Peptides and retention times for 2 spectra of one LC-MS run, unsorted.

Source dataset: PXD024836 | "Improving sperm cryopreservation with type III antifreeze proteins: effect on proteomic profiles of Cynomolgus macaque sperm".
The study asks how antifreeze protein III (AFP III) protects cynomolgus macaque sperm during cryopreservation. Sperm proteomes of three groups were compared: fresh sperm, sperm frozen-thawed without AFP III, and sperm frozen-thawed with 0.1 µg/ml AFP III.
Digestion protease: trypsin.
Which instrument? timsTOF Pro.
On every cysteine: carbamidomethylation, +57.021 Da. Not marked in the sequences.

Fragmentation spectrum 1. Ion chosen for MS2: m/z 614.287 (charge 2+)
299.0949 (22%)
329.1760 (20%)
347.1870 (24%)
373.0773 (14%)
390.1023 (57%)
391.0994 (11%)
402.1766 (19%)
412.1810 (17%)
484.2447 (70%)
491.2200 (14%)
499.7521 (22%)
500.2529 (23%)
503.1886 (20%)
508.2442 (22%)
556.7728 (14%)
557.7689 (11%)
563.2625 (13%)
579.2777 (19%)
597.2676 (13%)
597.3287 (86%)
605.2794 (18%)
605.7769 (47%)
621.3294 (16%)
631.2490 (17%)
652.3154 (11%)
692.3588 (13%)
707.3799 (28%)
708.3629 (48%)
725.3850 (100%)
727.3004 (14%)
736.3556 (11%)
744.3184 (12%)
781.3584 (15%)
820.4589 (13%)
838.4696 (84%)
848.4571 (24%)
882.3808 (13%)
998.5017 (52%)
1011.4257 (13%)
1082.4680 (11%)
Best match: DNCLQLHEAK, 99%
Peak assignments:
mz,ion
329.1760,y3-H2O
347.1870,y3
373.0773,b3-NH3
390.1023,b3
402.1766,internal-CLQ
484.2447,y4
499.7521,y8(2+)
500.2529,y8(2+) isotope
503.1886,b4
508.2442,internal-QLHE
556.7728,y9(2+)
597.3287,y5
605.2794,prec-H2O(2+)
605.7769,prec-NH3(2+)
631.2490,b5
707.3799,y6-H2O
708.3629,y6-NH3
725.3850,y6
727.3004,b6-NH3
744.3184,b6
820.4589,y7-H2O
838.4696,y7
998.5017,y8
RT (min): 24.2

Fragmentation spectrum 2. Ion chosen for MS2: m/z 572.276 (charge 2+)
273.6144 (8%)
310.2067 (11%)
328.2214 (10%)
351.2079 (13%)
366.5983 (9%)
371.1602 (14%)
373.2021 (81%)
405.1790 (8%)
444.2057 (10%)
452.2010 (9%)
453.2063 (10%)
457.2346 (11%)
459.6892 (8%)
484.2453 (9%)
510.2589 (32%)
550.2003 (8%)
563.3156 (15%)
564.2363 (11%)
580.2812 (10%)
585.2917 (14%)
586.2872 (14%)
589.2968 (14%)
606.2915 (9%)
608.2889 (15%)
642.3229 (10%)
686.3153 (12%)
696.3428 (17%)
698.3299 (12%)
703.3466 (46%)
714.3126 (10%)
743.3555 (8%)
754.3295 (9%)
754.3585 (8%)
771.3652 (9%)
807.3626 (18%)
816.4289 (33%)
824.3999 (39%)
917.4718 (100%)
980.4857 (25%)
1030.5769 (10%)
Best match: YGVQWHPEK, 99%
Peak assignments:
mz,ion
373.2021,y3
452.2010,internal-QWH
510.2589,y4
696.3428,y5
743.3555,a6
754.3295,b6-NH3
771.3652,b6
807.3626,y6-NH3
824.3999,y6
980.4857,y8
RT (min): 31.5